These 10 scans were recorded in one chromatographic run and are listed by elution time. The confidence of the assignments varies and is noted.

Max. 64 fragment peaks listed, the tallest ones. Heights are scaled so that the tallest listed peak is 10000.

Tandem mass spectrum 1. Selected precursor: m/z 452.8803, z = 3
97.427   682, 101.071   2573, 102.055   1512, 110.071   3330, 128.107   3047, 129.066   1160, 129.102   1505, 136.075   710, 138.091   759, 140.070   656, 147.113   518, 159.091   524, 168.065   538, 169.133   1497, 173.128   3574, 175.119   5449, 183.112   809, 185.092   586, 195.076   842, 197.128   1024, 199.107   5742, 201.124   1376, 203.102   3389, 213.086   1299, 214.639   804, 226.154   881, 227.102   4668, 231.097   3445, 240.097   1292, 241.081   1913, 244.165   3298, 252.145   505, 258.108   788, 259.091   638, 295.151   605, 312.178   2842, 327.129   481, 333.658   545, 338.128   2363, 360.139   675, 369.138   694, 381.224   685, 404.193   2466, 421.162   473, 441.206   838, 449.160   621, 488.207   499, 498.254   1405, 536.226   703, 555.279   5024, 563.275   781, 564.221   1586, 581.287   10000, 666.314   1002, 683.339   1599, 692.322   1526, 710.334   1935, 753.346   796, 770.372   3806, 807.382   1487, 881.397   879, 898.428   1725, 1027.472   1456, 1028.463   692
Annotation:
- 101.07: imm. Q
- 102.06: imm. E
- 110.07: imm. H
- 159.09: imm. W
- 173.13: a2
- 175.12: y1
- 183.11: b2-18
- 201.12: b2
- 295.15: y2-17
- 312.18: y2
- 333.66: y5-17^2
- 360.14: TEE internal
- 498.25: y3
- 555.28: y4
- 666.31: y5-17
- 683.34: y5
- 753.35: y6-17
- 770.37: y6
- 881.40: y7-17
- 898.43: y7
- 1027.47: y8
Suggested sequence: VTEEQSQGWHR
Confidence: 99%
PTMs: none
Molecular formula: C57H85N19O20
Precursor mass error: -2.0 ppm
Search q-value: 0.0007
Measured neutral mass: 1355.619 Da
Order not shown by the fragments: V1-T2

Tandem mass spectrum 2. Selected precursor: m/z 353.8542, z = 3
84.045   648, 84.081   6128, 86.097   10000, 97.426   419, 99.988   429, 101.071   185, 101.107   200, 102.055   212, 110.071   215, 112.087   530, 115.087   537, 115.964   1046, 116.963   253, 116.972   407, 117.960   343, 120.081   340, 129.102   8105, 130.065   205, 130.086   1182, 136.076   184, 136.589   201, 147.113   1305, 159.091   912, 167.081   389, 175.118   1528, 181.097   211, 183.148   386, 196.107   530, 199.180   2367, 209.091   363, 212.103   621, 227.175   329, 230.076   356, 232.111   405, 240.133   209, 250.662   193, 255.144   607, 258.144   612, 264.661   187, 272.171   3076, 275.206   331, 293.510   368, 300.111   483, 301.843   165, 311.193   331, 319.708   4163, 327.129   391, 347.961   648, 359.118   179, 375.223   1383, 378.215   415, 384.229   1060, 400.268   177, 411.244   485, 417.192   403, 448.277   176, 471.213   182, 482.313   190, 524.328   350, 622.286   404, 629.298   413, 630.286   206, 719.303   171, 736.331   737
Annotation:
- 84.05: imm. E-18
- 84.08: imm. K-17
- 86.10: imm. L/I
- 101.11: imm. K
- 102.06: imm. E
- 129.10: y1-18
- 130.09: y1-17
- 147.11: y1
- 181.10: y3-17^2
- 199.18: a2
- 227.18: b2
- 275.21: y2
- 327.13: PND internal
- 359.12: NDE internal
- 378.22: y3
- 417.19: y7^2
- 622.29: y5
- 719.30: y6-17
- 736.33: y6
Suggested sequence: ILPNDECKK
Confidence: 90%
PTMs: none
Molecular formula: C45H78N12O15S
Precursor mass error: -2.1 ppm
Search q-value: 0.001
Measured neutral mass: 1058.541 Da
Order not shown by the fragments: D5-E6

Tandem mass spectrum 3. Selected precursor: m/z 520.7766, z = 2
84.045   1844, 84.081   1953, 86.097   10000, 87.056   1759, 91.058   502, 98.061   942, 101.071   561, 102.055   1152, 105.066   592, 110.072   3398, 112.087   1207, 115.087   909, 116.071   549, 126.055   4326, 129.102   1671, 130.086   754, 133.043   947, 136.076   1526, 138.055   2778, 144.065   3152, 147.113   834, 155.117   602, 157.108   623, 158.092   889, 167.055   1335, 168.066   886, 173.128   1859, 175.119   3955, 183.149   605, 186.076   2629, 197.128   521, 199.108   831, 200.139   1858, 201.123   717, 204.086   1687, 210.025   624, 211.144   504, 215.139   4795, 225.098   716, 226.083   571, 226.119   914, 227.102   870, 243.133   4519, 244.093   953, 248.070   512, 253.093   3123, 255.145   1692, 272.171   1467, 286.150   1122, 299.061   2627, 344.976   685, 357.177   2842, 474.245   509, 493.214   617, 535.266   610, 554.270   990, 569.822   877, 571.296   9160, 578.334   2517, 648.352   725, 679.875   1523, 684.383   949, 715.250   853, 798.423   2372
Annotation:
- 84.05: imm. E-18
- 86.10: imm. L/I
- 87.06: imm. N
- 101.07: imm. Q
- 102.06: imm. E
- 112.09: imm. R-17
- 157.11: y1-18
- 158.09: y1-17
- 175.12: y1
- 215.14: a2
- 243.13: b2
- 286.15: y5^2
- 357.18: b3
- 474.25: y4
- 554.27: y5-17
- 571.30: y5
- 684.38: y6
- 798.42: y7
Suggested sequence: LENLPQNGR
Confidence: 99%
PTMs: none
Molecular formula: C43H73N15O15
Precursor mass error: -2.3 ppm
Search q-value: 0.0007
Measured neutral mass: 1039.539 Da
Order not shown by the fragments: L1-E2, Q6-G8

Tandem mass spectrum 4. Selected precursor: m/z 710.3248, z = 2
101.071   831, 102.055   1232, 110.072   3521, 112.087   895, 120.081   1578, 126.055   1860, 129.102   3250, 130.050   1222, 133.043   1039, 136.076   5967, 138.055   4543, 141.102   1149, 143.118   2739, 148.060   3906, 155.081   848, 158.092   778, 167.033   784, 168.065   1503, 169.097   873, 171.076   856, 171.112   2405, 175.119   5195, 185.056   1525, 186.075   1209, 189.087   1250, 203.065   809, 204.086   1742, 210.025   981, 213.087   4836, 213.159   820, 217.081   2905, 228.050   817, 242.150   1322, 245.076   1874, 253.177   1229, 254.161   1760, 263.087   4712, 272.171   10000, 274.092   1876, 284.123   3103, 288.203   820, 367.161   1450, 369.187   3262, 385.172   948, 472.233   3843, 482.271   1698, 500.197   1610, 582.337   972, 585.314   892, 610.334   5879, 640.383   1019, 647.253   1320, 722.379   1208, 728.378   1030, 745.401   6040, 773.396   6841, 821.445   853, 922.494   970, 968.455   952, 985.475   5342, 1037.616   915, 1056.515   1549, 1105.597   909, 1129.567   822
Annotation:
- 101.07: imm. Q
- 102.06: imm. E
- 112.09: imm. R-17
- 130.05: y1-18
- 136.08: imm. Y
- 148.06: y1
- 245.08: y2-18
- 254.16: b2
- 263.09: y2
- 284.12: PDA internal
- 369.19: b3
- 385.17: PDAT internal
- 482.27: b4
- 500.20: PDATD internal
- 582.34: a5
- 610.33: b5
- 647.25: y6
- 745.40: a6
- 773.40: b6
- 968.46: b8-17
- 985.48: b8
- 1056.52: b9
Suggested sequence: RPDIQYPDATDE
Confidence: 99%
PTMs: none
Molecular formula: C60H90N16O24
Precursor mass error: +2.6 ppm
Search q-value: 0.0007
Measured neutral mass: 1418.635 Da
Order not shown by the fragments: R1-P2, P7-D8

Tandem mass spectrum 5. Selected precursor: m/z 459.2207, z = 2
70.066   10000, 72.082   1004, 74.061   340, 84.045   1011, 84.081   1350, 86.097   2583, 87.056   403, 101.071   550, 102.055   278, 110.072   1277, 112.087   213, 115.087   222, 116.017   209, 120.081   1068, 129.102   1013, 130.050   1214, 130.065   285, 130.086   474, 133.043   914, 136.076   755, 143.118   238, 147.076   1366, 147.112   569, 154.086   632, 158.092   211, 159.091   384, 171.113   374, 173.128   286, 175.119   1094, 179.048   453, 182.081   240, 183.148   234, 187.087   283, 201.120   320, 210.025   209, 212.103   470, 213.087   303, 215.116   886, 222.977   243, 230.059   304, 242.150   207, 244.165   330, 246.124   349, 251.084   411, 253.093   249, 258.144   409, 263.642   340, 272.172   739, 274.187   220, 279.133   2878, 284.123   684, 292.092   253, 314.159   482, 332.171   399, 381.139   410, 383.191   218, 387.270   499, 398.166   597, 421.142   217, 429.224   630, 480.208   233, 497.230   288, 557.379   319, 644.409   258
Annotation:
- 70.07: imm. P
- 72.08: imm. V
- 87.06: a1
- 136.08: imm. Y
- 182.08: y1
- 212.10: b2
- 242.15: AVA internal
- 279.13: y2
- 284.12: PDA internal
- 381.14: b4-17
- 383.19: PDAV internal
- 398.17: b4
- 480.21: b5-17
- 497.23: b5
Suggested sequence: NPDAVAAPY
Confidence: 65%
Measured neutral mass: 916.427 Da

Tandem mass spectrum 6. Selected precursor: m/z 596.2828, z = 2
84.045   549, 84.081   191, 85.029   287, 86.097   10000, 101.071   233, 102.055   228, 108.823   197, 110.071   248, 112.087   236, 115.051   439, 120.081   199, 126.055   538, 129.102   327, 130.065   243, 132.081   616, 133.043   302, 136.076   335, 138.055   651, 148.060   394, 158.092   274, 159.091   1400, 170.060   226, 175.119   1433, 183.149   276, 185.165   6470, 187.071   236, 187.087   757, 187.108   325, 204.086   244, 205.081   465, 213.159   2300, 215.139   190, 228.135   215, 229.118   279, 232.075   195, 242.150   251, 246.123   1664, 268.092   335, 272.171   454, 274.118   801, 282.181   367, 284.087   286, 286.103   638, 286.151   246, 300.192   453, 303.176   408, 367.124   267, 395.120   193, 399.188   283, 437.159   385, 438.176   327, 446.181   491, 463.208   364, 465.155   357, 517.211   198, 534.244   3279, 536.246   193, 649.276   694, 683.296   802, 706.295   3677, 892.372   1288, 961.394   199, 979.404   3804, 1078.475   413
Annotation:
- 86.10: imm. L/I
- 112.09: imm. R-17
- 133.04: imm. C(cam)
- 158.09: y1-17
- 159.09: imm. W
- 175.12: y1
- 185.17: a2
- 187.07: DA internal
- 187.11: VS internal
- 213.16: b2
- 232.08: AC(cam) internal
- 246.12: SW-28 internal
- 274.12: SW internal
- 282.18: b3-18
- 286.15: y3-17
- 300.19: b3
- 303.18: y3
- 438.18: y8-17^2
- 446.18: y4-17
- 463.21: y4
- 534.24: y5
- 649.28: y6
- 706.30: y7
- 892.37: y8
- 961.39: y9-18
- 979.40: y9
- 1078.48: y10
Suggested sequence: IVSWGDAC(cam)GAR
Confidence: 99%
PTMs: carbamidomethylation on C8
Molecular formula: C50H78N16O16S
Precursor mass error: +0.7 ppm
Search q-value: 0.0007
Measured neutral mass: 1190.551 Da
Order not shown by the fragments: G9-A10

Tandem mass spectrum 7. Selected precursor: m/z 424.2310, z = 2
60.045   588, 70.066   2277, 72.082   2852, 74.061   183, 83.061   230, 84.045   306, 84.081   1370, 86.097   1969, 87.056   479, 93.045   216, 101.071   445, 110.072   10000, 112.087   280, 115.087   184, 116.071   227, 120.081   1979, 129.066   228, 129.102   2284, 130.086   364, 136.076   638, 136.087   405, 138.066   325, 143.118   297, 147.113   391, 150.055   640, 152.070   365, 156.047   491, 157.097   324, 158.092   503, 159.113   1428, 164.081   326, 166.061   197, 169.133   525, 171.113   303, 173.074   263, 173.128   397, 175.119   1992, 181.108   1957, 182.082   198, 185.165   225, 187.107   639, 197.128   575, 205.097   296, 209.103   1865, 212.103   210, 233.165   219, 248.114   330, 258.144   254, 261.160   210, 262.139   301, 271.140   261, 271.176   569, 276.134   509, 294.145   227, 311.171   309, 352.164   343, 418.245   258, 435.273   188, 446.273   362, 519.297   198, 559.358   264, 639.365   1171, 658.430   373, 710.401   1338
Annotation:
- 86.10: imm. L/I
- 101.07: AG-28 internal
- 110.07: imm. H
- 112.09: imm. R-17
- 120.08: imm. F
- 129.07: AG internal
- 158.09: y1-17
- 175.12: y1
- 181.11: a2
- 205.10: GF internal
- 209.10: b2
- 233.17: FL-28 internal
- 248.11: b3-18
- 261.16: FL internal
- 271.18: y2-17
- 276.13: AGF internal
- 352.16: GFF internal
- 418.25: y3-17
- 435.27: y3
- 639.37: y5
- 710.40: y6
Suggested sequence: HAGFFLR
Confidence: 95%
PTMs: none
Molecular formula: C41H58N12O8
Precursor mass error: -3.1 ppm
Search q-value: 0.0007
Measured neutral mass: 846.447 Da
Order not shown by the fragments: G3-F4, F5-L6

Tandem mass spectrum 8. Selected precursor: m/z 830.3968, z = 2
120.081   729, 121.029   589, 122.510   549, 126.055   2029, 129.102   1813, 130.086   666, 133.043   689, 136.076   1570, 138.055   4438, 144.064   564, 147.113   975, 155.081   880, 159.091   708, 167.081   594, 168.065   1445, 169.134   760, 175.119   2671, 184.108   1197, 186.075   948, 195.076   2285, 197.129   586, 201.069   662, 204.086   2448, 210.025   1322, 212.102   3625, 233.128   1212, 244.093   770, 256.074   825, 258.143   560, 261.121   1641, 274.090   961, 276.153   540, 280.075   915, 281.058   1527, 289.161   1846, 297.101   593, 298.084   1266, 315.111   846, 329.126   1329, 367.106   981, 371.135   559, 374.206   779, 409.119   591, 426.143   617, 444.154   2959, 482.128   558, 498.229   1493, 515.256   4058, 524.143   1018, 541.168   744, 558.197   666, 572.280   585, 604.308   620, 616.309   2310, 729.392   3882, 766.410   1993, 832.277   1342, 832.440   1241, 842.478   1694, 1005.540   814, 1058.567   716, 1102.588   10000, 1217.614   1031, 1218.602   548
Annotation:
- 136.08: imm. Y
- 175.12: y1
- 184.11: a2
- 195.08: b2-17
- 201.07: PC internal
- 212.10: b2
- 233.13: PY-28 internal
- 244.09: QD internal
- 261.12: PY internal
- 289.16: y2
- 297.10: b3-18
- 298.08: b3-17
- 315.11: b3
- 329.13: PCQ internal
- 374.21: PYI internal
- 426.14: b4-17
- 444.15: PCQD internal
- 498.23: y4-17
- 515.26: y4
- 541.17: b5-17
- 558.20: b5
- 616.31: y5
- 729.39: y6
- 842.48: y7
- 1005.54: y8
- 1102.59: y9
- 1217.61: y10
Suggested sequence: NPCQDPYILTPENR
Confidence: 99%
PTMs: none
Molecular formula: C71H110N20O24S
Precursor mass error: +4.1 ppm
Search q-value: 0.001
Measured neutral mass: 1658.779 Da
Order not shown by the fragments: N1-P2, P11-E12

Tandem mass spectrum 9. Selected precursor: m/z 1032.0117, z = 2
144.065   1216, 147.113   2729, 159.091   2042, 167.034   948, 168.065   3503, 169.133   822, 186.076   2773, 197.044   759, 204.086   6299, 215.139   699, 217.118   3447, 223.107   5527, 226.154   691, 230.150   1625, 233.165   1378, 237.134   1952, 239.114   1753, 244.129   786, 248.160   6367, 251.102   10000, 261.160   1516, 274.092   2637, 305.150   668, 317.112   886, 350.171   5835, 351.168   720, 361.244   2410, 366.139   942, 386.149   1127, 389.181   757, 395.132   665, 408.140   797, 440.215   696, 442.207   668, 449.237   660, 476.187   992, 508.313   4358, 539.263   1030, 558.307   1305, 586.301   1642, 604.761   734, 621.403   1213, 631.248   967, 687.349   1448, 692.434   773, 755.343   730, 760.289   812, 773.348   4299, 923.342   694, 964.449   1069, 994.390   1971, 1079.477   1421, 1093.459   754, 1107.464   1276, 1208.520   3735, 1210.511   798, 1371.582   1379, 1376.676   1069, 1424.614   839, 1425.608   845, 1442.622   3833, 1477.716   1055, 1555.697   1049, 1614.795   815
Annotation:
- 147.11: y1
- 215.14: LT internal
- 223.11: a2
- 230.15: y2-18
- 233.17: IF-28 internal
- 237.13: VH internal
- 239.11: HT internal
- 248.16: y2
- 251.10: b2
- 261.16: IF internal
- 350.17: b3
- 361.24: y3
- 408.14: YDE internal
- 449.24: b4
- 508.31: y4
- 558.31: a5
- 586.30: b5
- 604.76: b10^2
- 621.40: y5
- 687.35: b6
- 692.43: y6
- 964.45: b8
- 1079.48: b9
- 1208.52: b10
- 1371.58: b11
- 1376.68: y11
- 1424.61: b12-18
- 1425.61: b12-17
- 1442.62: b12
- 1477.72: y12
- 1555.70: b13
Suggested sequence: SYVVHTNYDEYAIFLTK
Confidence: 99%
PTMs: none
Molecular formula: C97H139N21O29
Precursor mass error: +2.0 ppm
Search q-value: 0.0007
Measured neutral mass: 2062.009 Da
Order not shown by the fragments: S1-Y2, N7-Y8

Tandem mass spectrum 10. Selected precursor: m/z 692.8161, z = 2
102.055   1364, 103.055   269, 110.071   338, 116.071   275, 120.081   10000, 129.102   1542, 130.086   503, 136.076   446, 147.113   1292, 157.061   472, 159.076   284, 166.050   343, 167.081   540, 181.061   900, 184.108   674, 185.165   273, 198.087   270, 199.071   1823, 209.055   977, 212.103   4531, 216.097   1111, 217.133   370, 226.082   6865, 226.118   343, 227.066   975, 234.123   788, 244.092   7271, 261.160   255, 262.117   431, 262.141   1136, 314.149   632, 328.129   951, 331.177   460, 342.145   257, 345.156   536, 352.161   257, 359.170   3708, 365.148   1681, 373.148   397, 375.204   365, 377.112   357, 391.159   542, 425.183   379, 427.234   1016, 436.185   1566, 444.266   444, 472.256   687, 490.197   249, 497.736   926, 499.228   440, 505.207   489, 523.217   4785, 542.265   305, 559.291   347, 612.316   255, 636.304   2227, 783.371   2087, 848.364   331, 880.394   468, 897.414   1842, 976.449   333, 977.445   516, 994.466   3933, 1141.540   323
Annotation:
- 102.06: a1
- 120.08: imm. F
- 129.10: y1-18
- 130.09: y1-17
- 147.11: y1
- 159.08: SA internal
- 184.11: PN-28 internal
- 212.10: PN internal
- 216.10: a2
- 226.08: b2-18
- 227.07: b2-17
- 234.12: NF-28 internal
- 244.09: b2
- 261.16: FL internal
- 262.12: NF internal
- 262.14: y2
- 359.17: NFP internal
- 365.15: y3
- 373.15: b3-18
- 375.20: NFL internal
- 377.11: SACD internal
- 391.16: b3
- 436.19: y4
- 472.26: PNFL internal
- 497.74: y9^2
- 505.21: y5-18
- 523.22: y5
- 636.30: y6
- 783.37: y7
- 880.39: y8-17
- 897.41: y8
- 976.45: y9-18
- 977.45: y9-17
- 994.47: y9
- 1141.54: y10
Suggested sequence: ENFPNFLSACDK
Confidence: 99%
PTMs: none
Molecular formula: C61H89N15O20S
Precursor mass error: +3.4 ppm
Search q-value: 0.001
Measured neutral mass: 1383.618 Da
Order not shown by the fragments: E1-N2

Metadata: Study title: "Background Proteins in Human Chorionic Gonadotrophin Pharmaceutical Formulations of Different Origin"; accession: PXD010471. The sample was taken from Homo sapiens. The study surveys proteins other than human chorionic gonadotrophin in commercial hCG pharmaceutical formulations. Several batches of urine-derived products and one recombinant product were digested and analysed by shotgun proteomics to identify contaminating urinary proteins. Enzymatic digestion was performed using trypsin. Instrument: Q Exactive (fragmentation by HCD).